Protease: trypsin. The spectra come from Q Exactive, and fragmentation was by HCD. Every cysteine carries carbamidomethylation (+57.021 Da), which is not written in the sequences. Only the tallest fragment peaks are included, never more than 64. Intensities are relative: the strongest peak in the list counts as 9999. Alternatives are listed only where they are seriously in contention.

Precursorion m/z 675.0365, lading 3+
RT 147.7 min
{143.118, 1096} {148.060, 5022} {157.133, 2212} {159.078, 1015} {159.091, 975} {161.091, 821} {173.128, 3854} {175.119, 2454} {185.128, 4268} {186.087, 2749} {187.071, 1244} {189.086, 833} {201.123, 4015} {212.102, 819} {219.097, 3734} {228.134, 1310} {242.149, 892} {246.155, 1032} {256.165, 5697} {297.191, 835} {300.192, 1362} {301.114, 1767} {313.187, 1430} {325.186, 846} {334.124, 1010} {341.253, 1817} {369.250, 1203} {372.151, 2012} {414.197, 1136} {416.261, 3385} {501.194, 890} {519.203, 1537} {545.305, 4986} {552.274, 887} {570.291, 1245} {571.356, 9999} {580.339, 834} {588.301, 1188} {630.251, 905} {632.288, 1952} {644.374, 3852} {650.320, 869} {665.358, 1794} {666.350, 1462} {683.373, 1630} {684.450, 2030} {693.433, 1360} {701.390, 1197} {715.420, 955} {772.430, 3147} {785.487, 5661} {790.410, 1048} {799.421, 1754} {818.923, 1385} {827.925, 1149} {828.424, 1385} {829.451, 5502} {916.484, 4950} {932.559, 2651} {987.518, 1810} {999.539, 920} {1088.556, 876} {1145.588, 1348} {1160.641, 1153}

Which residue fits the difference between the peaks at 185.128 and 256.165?
The two peaks differ by 71.037; this matches alanine (A), residue mass 71.037.

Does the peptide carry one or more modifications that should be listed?
No, there is none to report.

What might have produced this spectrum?
#1 LAAIGPGIGQGTASGGAVEGIAR: 99%

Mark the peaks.
157.133 [a2]; 159.078 [int GT]; 175.119 [y1]; 185.128 [b2]; 186.087 [int GQ]; 187.071 [int EG]; 212.102 [int GPG]; 228.134 [int GIG]; 242.149 [int AIG]; 246.155 [y2]; 256.165 [b3]; 313.187 [int AAIG]; 325.186 [int IGPG]; 341.253 [a4]; 369.250 [b4]; 416.261 [y4]; 545.305 [y5]; 580.339 [b7]; 644.374 [y6]; 693.433 [b8]; 715.420 [y7]; 772.430 [y8]; 790.410 [y18-18^2+]; 799.421 [y18^2+]; 818.923 [y19-18^2+]; 827.925 [y19^2+]; 828.424 [y19^2+ 13C]; 829.451 [y9]; 916.484 [y10]; 987.518 [y11]; 1088.556 [y12]; 1145.588 [y13]

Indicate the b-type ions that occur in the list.
b2, b3, b4, b7 and b8.

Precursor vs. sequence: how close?
+0.9 ppm, based on a calculated m/z of 675.0359.

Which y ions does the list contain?
y1, y2, y4, y5, y6, y7, y8, y9, y10, y11, y12, y13, y18 and y19.

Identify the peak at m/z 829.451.
m/z 829.451 is due to y9, that is, the last 9 residues (GGAVEGIAR), charge 1+.